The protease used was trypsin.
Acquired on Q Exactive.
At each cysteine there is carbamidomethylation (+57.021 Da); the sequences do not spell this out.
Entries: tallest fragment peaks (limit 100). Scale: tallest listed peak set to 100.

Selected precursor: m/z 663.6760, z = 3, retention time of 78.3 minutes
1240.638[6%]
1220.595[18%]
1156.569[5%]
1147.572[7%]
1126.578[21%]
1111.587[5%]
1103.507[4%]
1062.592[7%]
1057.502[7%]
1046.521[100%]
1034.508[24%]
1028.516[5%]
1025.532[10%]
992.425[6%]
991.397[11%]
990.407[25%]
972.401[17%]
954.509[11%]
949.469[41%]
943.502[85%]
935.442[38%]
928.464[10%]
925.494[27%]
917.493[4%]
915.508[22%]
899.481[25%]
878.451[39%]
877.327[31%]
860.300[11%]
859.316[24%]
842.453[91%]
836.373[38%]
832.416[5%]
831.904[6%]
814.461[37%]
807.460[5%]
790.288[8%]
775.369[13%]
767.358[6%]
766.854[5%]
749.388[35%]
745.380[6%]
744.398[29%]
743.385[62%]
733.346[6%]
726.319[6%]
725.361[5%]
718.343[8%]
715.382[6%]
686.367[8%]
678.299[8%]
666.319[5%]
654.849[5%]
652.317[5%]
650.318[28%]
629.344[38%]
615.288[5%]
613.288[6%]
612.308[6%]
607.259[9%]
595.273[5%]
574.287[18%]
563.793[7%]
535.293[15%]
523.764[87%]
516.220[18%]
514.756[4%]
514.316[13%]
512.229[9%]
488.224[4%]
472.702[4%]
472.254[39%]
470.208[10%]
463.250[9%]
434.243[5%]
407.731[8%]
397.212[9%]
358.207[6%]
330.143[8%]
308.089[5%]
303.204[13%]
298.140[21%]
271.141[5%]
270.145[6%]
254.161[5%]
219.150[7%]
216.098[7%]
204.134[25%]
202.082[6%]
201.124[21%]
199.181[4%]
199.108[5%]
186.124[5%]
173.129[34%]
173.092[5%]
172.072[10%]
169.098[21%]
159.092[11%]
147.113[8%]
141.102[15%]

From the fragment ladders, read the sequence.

Neutral precursor mass: 1988.006 Da, from m/z 663.6760 at charge 3+.

y ladder, read from the C-terminal end, beginning with water plus a proton (19.018):
y1 147.113: +128.095 = K
y2 204.134: +57.021 = G
y3 303.204: +99.070 = V
y4 434.243: +131.039 = M
y5 535.293: +101.050 = T
y6 650.318: +115.025 = D
y7 749.388: +99.070 = V
y9 949.469: +200.081 = a gap (could be A + E, in either order)
y10 1046.521: +97.052 = P
y11 1147.572: +101.051 = T
Remaining mass between the last y ion and MH+: 841.44 = a gap of unknown composition

In the b series, reading runs from the N-terminus and begins at a proton (1.007):
b2 254.161: +253.154 = a gap (could be P + R, in either order)
b4 514.316: +260.155 = a gap (could be F + L/I, in either order)
b5 629.344: +115.028 = tentatively D
b6 686.367: +57.023 = G
b7 743.385: +57.018 = G
b8 842.453: +99.068 = V
b9 943.502: +101.049 = T
b11 1111.587: +168.085 = a gap (could be A + P, in either order)
b12 1240.638: +129.051 = E

From b 1111.587, y 949.469 and the neutral mass: 71.04 = A

What the steps support is <gap 253.154><gap 260.155><gap 115.028>GGVTPAEVDTMVGK; they leave the rest open.

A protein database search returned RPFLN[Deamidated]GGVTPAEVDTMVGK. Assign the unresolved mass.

- RP: calculated 253.154, observed 253.154
- FL: calculated 260.152, observed 260.155
- N[Deamidated]: calculated 115.027, observed 115.028
Calculated mass 1988.004 Da; observed 1988.006 Da.

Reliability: 0.99
Peak annotations: 1046.521 is y10 | 842.453 is b8 | 523.764 is y10++ | 943.502 is b9 | 743.385 is b7 | 949.469 is y9 | 472.254 is b9++ | 629.344 is b5 | 814.461 is a8 | 749.388 is y7 | 173.129 is int(VT-CO) | 650.318 is y6 | 925.494 is b9-H2O | 204.134 is y2 | 915.508 is a9 | 201.124 is int(VT) | 298.140 is int(PAE) | 169.098 is int(PA) | 574.287 is y11++ | 141.102 is int(PA-CO) | 535.293 is y5 | 303.204 is y3 | 514.316 is b4 | 463.250 is b9-H2O++ | 397.212 is int(PAEV) | 686.367 is b6 | 147.113 is y1 | 1147.572 is y11 | 613.288 is int(PAEVDT) | 612.308 is b5-NH3 | 1240.638 is b12 | 270.145 is int(TPA) | 434.243 is y4 | 254.161 is b2 | 199.108 is int(TP) | 1028.516 is y10-H2O | 1111.587 is b11 | 186.124 is y2-H2O | 514.756 is y10-H2O++